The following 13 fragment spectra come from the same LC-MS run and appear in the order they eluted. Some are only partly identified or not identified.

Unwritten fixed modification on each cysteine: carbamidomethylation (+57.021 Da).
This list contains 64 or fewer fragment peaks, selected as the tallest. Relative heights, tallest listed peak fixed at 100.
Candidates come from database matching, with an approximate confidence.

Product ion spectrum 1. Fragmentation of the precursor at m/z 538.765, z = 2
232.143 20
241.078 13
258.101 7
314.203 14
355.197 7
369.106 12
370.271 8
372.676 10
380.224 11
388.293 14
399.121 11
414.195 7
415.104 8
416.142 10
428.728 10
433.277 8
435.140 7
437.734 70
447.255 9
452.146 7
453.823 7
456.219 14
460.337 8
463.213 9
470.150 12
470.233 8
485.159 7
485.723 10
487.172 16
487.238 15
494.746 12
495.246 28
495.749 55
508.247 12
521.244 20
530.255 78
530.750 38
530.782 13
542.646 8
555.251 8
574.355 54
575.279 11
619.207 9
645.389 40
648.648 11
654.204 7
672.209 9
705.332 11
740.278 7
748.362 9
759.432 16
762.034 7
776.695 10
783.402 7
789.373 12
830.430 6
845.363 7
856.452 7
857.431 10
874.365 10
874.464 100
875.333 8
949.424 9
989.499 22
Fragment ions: 388.293: y3 +LKK, 574.355: y5 +DA, 645.389: y6 +A, 759.432: y7 +N, 380.224: y7^2, 874.464: y8 +D, 437.734: y8^2, 989.499: y9 +D, 495.246: y9^2, 856.452: y8-H2O, 857.431: y8-NH3, 428.728: y8-H2O^2, 415.104: b4-NH3, 485.159: b5-H2O, 672.209: b7-NH3, 530.255: precursor-NH3^2, 416.142: int(DDNA)
Proposed peptides: {"SDDNADALKK": 0.99}
Modifications: none | Bonds covered: 6 of 9 | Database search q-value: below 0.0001

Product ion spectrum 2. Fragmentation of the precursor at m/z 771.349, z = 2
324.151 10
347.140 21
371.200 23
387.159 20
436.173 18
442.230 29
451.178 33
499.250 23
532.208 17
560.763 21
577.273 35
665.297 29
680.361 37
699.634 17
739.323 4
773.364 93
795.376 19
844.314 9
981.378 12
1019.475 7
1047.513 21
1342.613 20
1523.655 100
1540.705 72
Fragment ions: 680.361: y5, 795.376: y6 +D, 1342.613: y11, 347.140: b3 +QAM(ox), 532.208: b5 +GQ, 560.763: y9-H2O^2, 844.314: b8-H2O
Proposed peptides: {"QAM(ox)GQSQDYQELK": 0.90}
Modifications: oxidation on M3 | Bonds covered: 5 of 12 | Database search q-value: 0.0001

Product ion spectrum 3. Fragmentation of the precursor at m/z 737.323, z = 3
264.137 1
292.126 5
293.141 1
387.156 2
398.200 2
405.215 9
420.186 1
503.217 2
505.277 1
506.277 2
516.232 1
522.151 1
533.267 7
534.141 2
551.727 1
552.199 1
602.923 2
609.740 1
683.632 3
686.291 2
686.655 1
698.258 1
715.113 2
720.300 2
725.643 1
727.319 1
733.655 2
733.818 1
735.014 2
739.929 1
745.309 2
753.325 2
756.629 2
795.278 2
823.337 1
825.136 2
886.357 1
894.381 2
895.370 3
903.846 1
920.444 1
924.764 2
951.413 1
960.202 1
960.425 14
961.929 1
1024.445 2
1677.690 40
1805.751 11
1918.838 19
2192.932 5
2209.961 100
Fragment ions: 1677.690: y14, 1805.751: y15 +Q, 1918.838: y16 +L, 292.126: b2 +YQ, 405.215: b3 +L, 533.267: b4 +Q, 894.381: y15-H2O^2, 951.413: y16-NH3^2, 264.137: a2, 505.277: a4, 2209.961: precursor, 552.199: int(PDDSH)
Proposed peptides: {"YQLQPDDSHYDEEREASK": 0.60}

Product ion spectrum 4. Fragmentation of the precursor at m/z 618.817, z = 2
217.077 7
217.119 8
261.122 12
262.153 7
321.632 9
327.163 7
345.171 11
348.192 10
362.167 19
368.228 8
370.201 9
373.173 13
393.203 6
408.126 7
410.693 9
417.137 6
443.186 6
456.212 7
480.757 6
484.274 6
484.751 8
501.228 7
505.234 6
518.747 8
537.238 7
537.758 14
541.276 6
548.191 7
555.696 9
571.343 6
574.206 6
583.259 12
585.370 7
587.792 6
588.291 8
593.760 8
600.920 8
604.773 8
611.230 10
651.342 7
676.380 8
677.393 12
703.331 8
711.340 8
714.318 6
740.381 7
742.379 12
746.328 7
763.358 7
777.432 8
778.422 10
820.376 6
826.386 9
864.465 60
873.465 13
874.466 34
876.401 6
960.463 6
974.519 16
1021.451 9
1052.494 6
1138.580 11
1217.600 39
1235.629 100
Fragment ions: 676.380: y6, 777.432: y7 +T, 864.465: y8 +S, 373.173: b4, 876.401: b9, 571.343: y5-H2O
Proposed peptides: {"TDGVSTSDIITK": 0.90}
Modifications: none | Bonds covered: 4 of 11 | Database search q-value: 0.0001

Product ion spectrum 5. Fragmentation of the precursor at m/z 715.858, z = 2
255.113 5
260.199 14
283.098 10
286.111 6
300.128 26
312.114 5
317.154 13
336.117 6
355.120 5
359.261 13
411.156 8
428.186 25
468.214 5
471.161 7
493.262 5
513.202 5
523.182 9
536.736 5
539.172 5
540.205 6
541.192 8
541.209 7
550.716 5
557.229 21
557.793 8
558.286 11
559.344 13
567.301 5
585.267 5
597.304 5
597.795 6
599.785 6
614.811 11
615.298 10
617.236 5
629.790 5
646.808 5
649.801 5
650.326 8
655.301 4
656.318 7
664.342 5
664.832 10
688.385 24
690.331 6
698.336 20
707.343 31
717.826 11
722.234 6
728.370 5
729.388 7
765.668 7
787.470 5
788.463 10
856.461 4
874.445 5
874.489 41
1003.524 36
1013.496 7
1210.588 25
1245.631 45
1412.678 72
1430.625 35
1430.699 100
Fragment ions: 260.199: y2 +LK, 359.261: y3 +V, 559.344: y5 +EA, 688.385: y6 +E, 874.489: y8 +SV, 1003.524: y9 +E, 1245.631: y11 +NQ, 300.128: b3 +NAN, 428.186: b4 +Q, 557.229: b5 +E, 856.461: y8-H2O, 493.262: y9-H2O^2, 557.793: y10-NH3^2, 614.811: y11-NH3^2, 650.326: y12-NH3^2, 283.098: b3-NH3, 411.156: b4-NH3, 540.205: b5-NH3, 707.343: precursor-NH3^2, 1430.699: precursor
Proposed peptides: {"NANQESVEEAVLK": 0.99}
Modifications: none | Bonds covered: 8 of 12 | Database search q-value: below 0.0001

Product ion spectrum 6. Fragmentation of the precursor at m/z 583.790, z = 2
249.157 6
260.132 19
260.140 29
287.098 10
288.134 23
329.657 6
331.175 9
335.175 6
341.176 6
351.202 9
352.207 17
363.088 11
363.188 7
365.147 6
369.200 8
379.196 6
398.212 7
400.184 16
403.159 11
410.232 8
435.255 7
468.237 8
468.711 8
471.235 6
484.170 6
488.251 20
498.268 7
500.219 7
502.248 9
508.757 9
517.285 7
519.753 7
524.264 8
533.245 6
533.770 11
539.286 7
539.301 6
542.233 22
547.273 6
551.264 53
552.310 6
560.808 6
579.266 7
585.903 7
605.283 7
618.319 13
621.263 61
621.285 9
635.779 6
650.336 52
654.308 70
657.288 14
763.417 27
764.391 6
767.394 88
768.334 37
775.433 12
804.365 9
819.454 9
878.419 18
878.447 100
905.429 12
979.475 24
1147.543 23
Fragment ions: 363.188: y3 +ESK, 551.264: y5 +ST, 650.336: y6 +V, 763.417: y7 +L, 878.447: y8 +D, 288.134: b2 +TW, 403.159: b3 +D, 260.140: a2
Proposed peptides: {"TWDLVSTESK picked at isotope +1": 0.80}

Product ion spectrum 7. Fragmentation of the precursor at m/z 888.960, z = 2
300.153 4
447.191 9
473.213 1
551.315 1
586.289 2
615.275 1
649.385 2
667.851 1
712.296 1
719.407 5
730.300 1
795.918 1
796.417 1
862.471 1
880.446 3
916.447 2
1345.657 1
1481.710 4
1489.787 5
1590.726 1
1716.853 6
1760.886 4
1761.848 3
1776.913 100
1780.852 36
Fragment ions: 649.385: y5, 1489.787: y13, 795.918: y14^2 +T, 473.213: b4, 586.289: b5 +L, 916.447: b8 +SDK, 880.446: precursor-NH3^2, 1776.913: precursor, 796.417: y14^2+i
Proposed peptides: {"WTGQLSDKPDIFLEK": 0.90}
Modifications: none | Bonds covered: 6 of 14 | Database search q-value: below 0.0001

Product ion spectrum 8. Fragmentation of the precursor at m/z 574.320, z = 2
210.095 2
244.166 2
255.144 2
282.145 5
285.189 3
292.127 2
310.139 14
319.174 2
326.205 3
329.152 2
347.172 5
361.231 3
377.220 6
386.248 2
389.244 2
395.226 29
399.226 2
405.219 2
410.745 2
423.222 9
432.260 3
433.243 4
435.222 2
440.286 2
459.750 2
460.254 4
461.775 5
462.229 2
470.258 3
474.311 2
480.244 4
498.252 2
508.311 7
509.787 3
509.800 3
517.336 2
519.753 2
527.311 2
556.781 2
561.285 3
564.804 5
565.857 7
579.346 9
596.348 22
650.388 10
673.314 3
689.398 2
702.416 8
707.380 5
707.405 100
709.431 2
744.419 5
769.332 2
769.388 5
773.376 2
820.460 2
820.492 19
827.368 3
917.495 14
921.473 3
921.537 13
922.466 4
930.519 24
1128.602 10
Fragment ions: 508.311: y4, 579.346: y5 +A, 650.388: y6 +A, 707.405: y7 +G, 820.492: y8 +I, 410.745: y8^2, 921.537: y9 +T, 509.800: y10^2 +P, 498.252: b5, 689.398: y7-H2O, 310.139: b3-H2O, 423.222: b4-H2O, 480.244: b5-H2O, 769.388: b8-H2O, 470.258: a5, 347.172: int(GAAF), 433.243: int(AFLT)
Proposed peptides: {"EPTIGAAFLTK": 0.99}
Modifications: none | Bonds covered: 7 of 10 | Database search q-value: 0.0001

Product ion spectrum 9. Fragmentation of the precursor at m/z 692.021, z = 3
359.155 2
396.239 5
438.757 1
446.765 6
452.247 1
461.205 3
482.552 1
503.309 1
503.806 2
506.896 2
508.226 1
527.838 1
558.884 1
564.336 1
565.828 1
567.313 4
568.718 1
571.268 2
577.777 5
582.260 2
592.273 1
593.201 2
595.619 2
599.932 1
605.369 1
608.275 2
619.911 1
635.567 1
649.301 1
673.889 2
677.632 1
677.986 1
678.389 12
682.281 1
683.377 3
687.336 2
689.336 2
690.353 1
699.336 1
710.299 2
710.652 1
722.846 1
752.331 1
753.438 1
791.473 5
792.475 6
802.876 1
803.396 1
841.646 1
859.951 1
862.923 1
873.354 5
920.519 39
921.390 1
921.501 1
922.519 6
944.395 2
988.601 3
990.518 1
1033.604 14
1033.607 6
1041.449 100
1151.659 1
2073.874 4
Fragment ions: 710.299: y6, 873.354: y7 +Y, 944.395: y8 +A, 1041.449: y9 +P, 577.777: y10^2 +I, 678.389: b7, 791.473: b8 +L, 396.239: b8^2, 920.519: b9 +E, 1033.604: b10 +I, 565.828: b11^2 +P, 803.396: y14-H2O^2, 452.247: b9-NH3^2, 567.313: int(PLNLE)
Proposed peptides: {"KGPAPLNLEIPAYEFDGDK": 0.90}
Modifications: none | Bonds covered: 7 of 18 | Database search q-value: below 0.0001

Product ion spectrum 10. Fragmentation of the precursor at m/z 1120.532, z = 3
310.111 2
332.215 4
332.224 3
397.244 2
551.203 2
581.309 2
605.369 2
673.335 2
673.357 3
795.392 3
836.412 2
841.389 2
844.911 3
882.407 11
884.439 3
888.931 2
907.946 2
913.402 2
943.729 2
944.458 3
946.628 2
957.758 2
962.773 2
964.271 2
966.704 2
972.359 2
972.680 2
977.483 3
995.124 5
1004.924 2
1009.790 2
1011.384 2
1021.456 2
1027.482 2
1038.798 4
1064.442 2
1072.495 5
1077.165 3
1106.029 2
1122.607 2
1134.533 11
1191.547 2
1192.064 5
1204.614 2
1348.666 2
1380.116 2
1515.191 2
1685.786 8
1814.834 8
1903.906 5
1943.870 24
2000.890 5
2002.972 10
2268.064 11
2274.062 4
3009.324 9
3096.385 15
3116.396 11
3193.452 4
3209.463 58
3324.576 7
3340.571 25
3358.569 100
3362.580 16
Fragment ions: 795.392: y7, 882.407: y8 +S, 673.357: b6, 1903.906: b18, 2002.972: b19 +V, 2274.062: b22-H2O
Proposed peptides: {"IPAVEYFGGESPVDVQSQVDSSSVSEDSAVFK": 0.60}

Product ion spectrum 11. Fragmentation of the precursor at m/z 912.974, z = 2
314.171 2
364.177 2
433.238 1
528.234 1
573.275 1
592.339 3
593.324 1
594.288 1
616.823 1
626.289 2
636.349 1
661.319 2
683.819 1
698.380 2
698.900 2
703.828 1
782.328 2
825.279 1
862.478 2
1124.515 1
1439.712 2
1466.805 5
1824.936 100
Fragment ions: 862.478: y8, 698.380: y13^2, 1466.805: y14 +A, 626.289: b6, 1824.936: precursor
Proposed peptides: {"WGDAPVHSIGAALFLDR": 0.90}
Modifications: none | Bonds covered: 4 of 16 | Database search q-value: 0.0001

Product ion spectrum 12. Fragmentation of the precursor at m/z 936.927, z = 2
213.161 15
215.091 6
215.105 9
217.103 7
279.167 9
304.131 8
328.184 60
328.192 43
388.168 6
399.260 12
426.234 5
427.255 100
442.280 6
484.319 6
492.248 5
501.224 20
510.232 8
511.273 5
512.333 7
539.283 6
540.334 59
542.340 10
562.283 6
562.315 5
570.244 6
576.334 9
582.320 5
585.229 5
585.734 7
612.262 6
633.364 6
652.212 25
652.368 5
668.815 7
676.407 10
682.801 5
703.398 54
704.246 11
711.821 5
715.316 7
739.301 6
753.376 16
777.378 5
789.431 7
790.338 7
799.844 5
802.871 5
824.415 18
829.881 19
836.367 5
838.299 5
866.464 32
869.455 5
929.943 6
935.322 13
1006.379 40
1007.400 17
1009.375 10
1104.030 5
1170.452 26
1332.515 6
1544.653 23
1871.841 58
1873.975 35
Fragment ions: 703.398: y6, 866.464: y7 +Y, 1007.400: b8, 1170.452: b9 +Y
Proposed peptides: {"QENDYLEDYIGNLMR": 0.60}

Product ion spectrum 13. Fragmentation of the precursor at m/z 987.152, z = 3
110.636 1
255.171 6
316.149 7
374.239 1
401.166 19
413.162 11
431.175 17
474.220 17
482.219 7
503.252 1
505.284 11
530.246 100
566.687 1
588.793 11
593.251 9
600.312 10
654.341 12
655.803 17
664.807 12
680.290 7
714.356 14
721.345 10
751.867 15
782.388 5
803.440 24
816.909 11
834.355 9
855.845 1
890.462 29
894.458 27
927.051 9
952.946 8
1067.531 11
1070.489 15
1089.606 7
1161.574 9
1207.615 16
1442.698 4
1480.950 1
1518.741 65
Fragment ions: 374.239: y3 +INK, 505.284: y4 +M, 803.440: y7 +GQL, 1518.741: y14, 316.149: b3 +DLS, 431.175: b4 +D, 530.246: b5 +V, 413.162: b4-H2O, 401.166: int(DLDG)
Proposed peptides: {"DLSDVPLSDLDGTIPDVSTESGQLMINK": 0.90}
Modifications: none | Bonds covered: 7 of 27 | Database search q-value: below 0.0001

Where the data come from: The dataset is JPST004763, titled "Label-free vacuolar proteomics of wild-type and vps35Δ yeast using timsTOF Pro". Taxonomy: Saccharomyces cerevisiae. Digestion was done with trypsin. Measurements were performed with timsTOF Pro as the instrument.